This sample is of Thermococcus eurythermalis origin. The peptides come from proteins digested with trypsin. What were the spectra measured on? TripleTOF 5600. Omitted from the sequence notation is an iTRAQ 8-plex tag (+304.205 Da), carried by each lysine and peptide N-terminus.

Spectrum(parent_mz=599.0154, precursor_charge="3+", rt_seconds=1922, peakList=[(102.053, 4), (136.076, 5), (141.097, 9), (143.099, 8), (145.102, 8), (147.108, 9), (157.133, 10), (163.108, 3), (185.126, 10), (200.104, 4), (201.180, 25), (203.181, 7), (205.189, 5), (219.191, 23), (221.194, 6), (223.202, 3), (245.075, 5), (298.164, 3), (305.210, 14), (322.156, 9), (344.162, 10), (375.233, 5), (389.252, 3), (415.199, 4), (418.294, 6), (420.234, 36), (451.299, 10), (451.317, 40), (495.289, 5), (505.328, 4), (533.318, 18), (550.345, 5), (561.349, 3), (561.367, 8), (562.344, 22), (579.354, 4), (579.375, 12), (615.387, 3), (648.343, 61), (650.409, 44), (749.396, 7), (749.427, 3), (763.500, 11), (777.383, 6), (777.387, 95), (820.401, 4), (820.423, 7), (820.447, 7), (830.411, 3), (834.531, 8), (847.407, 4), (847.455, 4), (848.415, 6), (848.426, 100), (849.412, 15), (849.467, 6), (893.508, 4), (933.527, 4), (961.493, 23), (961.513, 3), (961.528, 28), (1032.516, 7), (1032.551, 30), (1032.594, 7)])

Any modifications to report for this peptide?
No.

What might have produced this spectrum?
DLDEALAIAQK (confidence 99%)

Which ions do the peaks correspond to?
- 451.317: y1 +K
- 579.375: y2 +Q
- 650.409: y3 +A
- 763.500: y4 +I
- 834.531: y5 +A
- 420.234: b1 +D
- 533.318: b2 +L
- 648.343: b3 +D
- 777.387: b4 +E
- 848.426: b5 +A
- 961.513: b6 +L
- 1032.551: b7 +A
- 561.367: y2-18
- 562.344: y2-17
- 830.411: b5-18
- 505.328: a2
- 749.396: a4
- 157.133: int. AL-28
- 185.126: int. AL
- 200.104: int. AQ
- 245.075: int. DE
- 102.053: imm E
- 305.210: intact tag

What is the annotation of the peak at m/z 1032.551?
m/z 1032.551 is assigned as b7, that is, the first 7 residues (DLDEALA), charge 1+.